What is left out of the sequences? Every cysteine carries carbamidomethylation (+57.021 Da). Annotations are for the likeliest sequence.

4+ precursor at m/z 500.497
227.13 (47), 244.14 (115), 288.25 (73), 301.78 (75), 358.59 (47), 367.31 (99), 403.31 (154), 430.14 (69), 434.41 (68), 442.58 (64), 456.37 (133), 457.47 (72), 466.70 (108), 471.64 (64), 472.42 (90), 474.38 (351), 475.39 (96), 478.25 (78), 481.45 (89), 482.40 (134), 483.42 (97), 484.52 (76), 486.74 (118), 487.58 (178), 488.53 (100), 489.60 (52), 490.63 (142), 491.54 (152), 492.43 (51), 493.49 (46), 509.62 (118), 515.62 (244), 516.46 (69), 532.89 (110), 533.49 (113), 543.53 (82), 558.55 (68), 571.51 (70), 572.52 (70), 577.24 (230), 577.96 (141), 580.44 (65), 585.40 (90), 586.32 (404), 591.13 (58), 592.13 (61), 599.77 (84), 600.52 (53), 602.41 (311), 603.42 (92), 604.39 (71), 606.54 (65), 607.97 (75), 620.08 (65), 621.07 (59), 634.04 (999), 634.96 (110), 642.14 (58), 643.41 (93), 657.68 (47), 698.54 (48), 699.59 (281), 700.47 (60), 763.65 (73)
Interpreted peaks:
y2+ +LR	288.25
y3+ +D	403.31
y4+ +A	474.38
y5+ +Q	602.41
y6++ +M	367.31
y16+++	586.32
b2+ +DQ	244.14
b12++	634.04
b13++ +M	699.59
y5-NH3+	585.40
b2-NH3+	227.13
y4-H2O+ or b4+	456.37
y14+++ or y9++	515.62
y4+ iso1	475.39
y5+ iso1	603.42
Candidate sequences:
1. DQPDPHHAALALMQADLR (prob. 99%)
Elemental formula: C85H135N27O27S
Share of listed intensity explained: 45%
Bond coverage: 6 of 17
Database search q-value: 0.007
Neutral mass: 1997.959 Da
Order taken from the database: D1-Q2, P3-L12, L17-R18

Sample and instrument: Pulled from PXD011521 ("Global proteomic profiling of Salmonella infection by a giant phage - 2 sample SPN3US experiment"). The protease used was trypsin. Instrument used: LTQ Orbitrap Velos. Low-resolution MS/MS; allow 0.5 m/z on fragment masses.